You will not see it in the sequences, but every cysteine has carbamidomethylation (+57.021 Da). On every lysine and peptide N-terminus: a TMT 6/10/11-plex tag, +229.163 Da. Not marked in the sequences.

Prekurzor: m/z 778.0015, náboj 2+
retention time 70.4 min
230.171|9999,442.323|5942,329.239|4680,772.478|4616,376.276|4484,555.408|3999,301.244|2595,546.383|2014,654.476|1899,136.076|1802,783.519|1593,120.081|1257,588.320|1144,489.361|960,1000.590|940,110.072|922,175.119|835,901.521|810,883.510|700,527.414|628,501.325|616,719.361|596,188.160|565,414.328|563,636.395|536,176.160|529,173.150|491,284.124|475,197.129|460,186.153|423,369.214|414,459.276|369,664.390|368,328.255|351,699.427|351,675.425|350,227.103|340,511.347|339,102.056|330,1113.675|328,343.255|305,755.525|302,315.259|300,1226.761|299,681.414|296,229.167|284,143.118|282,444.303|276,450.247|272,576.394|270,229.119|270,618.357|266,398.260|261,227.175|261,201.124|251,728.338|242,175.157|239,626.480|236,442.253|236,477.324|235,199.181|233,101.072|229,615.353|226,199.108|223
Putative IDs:
1. VLIVEPEGIK | 0.99
PTMs: only the fixed ones | Calculated monoisotopic mass: 1553.9798 Da | Explained intensity: 75% | Cleavages seen: 9 of 9 | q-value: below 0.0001 | Precursor neutral mass: 1553.988 Da | Order taken from the database: none
Ion assignments:
  102.06 imm(E)
  199.11 int EP-CO
  199.18 int LI-CO
  201.12 int VE-CO
  227.10 int EP
  227.18 int LI
  229.12 int VE
  230.17 intact tag
  284.12 int PEG
  301.24 a1+
  329.24 b1+
  376.28 y1+
  414.33 a2+
  442.32 b2+
  489.36 y2+
  527.41 a3+
  546.38 y3+
  555.41 b3+
  626.48 a4+
  654.48 b4+
  675.43 y4+
  755.53 a5+
  772.48 y5+
  783.52 b5+
  883.51 y6-H2O+
  901.52 y6+
  1000.59 y7+
  1113.68 y8+
  1226.76 y9+

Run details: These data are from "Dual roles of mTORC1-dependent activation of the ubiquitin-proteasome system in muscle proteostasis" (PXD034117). Sample source (organism): Mus musculus. Conditions of this sample: material: skeletal muscle. Cleaved with trypsin. Source instrument: Q Exactive HF.